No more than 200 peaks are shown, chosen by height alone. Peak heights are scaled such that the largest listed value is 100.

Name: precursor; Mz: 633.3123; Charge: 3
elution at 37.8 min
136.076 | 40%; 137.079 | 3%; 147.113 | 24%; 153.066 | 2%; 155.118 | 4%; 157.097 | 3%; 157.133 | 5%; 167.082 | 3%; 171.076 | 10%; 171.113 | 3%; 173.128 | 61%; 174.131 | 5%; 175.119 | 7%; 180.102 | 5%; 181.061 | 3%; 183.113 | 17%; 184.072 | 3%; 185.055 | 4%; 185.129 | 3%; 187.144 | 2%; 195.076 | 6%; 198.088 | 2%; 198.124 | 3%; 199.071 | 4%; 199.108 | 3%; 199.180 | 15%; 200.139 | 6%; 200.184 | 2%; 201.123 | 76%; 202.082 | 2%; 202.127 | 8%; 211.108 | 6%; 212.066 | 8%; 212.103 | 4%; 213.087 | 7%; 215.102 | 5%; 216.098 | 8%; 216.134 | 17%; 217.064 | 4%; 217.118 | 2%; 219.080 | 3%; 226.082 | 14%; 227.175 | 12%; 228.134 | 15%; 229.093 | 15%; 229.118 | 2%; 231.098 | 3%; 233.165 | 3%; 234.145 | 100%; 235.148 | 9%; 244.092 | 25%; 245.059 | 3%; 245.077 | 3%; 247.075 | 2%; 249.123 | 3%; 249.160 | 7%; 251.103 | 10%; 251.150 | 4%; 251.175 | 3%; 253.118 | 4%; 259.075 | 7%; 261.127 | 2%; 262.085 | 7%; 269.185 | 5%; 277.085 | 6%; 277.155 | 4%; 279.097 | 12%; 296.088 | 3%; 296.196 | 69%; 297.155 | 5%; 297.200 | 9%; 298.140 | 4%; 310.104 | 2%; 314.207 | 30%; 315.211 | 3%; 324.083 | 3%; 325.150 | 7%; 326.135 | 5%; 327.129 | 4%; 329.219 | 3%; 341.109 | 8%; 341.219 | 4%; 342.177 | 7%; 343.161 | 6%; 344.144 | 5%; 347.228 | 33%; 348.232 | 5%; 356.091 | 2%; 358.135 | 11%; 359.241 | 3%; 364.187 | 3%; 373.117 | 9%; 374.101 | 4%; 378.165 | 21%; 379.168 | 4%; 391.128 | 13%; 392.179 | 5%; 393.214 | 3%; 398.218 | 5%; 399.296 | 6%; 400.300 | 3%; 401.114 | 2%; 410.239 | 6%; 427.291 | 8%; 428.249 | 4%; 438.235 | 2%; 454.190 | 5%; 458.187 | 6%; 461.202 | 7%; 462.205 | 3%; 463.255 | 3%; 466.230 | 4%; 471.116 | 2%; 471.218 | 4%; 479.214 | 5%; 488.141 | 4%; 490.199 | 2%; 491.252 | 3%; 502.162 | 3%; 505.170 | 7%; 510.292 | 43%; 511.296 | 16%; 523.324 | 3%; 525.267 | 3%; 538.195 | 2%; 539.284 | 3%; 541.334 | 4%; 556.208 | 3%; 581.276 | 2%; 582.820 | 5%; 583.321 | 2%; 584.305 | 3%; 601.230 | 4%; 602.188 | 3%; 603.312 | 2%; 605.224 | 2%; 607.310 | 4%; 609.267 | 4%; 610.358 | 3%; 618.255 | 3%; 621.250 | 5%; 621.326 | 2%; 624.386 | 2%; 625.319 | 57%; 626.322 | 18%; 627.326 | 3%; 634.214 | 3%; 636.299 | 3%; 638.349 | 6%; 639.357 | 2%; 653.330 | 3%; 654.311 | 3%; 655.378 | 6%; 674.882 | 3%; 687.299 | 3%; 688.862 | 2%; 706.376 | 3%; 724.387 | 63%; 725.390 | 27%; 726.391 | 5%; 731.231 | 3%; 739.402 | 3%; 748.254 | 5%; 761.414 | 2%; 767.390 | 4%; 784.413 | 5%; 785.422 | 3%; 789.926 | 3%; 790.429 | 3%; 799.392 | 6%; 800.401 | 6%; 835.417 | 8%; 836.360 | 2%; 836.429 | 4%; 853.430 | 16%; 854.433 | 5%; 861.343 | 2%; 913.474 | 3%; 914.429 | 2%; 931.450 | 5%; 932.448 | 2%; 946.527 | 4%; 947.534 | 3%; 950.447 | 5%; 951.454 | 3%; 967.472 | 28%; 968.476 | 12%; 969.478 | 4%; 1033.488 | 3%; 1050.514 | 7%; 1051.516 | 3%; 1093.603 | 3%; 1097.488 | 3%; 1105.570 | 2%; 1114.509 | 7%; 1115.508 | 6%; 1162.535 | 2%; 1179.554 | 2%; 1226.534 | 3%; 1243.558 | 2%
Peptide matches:
1. ISILNNEM(ox)NEVDYISK (0.99)
Elemental formula: C81H132N20O30S
Precursor error: +0.6 ppm
Explained intensity: 78%
Protein: Exported protein, putative phage protein (VSAL_I1922, B6EGM7)
Assigned peaks: y1 147.113 | y2 234.145 | y3 347.228 | y4 510.292 | y5 625.319 | y6 724.387 | y7 853.430 | y8 967.472 | y9 1114.509 | y10 1243.558 | b2 201.123 | b3 314.207 | b4 427.291 | b5 541.334 | b6 655.378 | b7 784.413 | b8 931.450 | y2-H2O 216.134 | y2-NH3 217.118 | y3-H2O 329.219 | y5-H2O 607.310 | y6-H2O 706.376 | y7-H2O 835.417 | y8-NH3 950.447 | y9-CH4SO 1050.514 | y9-NH3 1097.488 | y10-CH4SO 1179.554 | y10-NH3 1226.534 | b2-H2O 183.113 | b3-H2O 296.196 | b5-H2O 523.324 | b6-NH3 638.349 | b7-NH3 767.390 | b8-NH3 914.429 | a2 173.128 | a4 399.296 | internal-IL-CO 199.180 | internal-LN-CO 200.139 | internal-EV-H2O 211.108 | internal-VD 215.102 | internal-NE-CO 216.098 | internal-NE-H2O 226.082 | internal-IL 227.175 | internal-LN 228.134 | internal-NN 229.093 | internal-EV 229.118 | internal-NE 244.092 | internal-YI-CO 249.160 | internal-DY-CO 251.103 | internal-EM(ox)-H2O 259.075 | internal-M(ox)N 262.085 | internal-EM(ox) 277.085 | internal-YI 277.155 | internal-DY 279.097 | internal-NEV-H2O 325.150 | internal-EVD-H2O 326.135 | internal-ILN 341.219 | internal-LNN 342.177 | internal-NEV 343.161 | internal-EVD 344.144 | internal-NNE 358.135 | internal-YIS 364.187 | internal-NEM(ox)-H2O 373.117 | internal-VDY 378.165 | internal-NEM(ox) 391.128 | internal-DYI 392.179 | internal-SILN 428.249 | internal-NEVD 458.187 | internal-LNNE 471.218 | internal-DYIS 479.214 | internal-M(ox)NEV 490.199 | internal-VDYI 491.252 | internal-NNEM(ox) 505.170 | Imm-Y 136.076 | Imm-Y+i 137.079 | a2+i 174.131 | internal-IL-CO+i 200.184 | b2+i 202.127 | y2+i 235.148 | b3-H2O+i 297.200 | b3+i 315.211 | y3+i 348.232 | internal-VDY+i 379.168 | a4+i 400.300 | y4+i 511.296 | y5+i 626.322 | y5+2i 627.326 | b6-NH3+i 639.357 | y6+i 725.390 | y6+2i 726.391 | b7+i 785.422 | y7+i 854.433 | b8+i 932.448 | y8-NH3+i 951.454 | y8+i 968.476 | y8+2i 969.478 | y9-CH4SO+i 1051.516 | y9+i 1115.508

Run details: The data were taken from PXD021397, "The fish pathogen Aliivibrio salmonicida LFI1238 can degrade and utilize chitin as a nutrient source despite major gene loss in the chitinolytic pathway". Derived from Aliivibrio salmonicida LFI1238. Conditions of this sample: strain: LFI1238; medium: minimal medium with 1% beta-chitin as sole carbon source; time: mid-exponential phase. Peptides were produced with trypsin as the protease. Instrument: Q Exactive, HCD.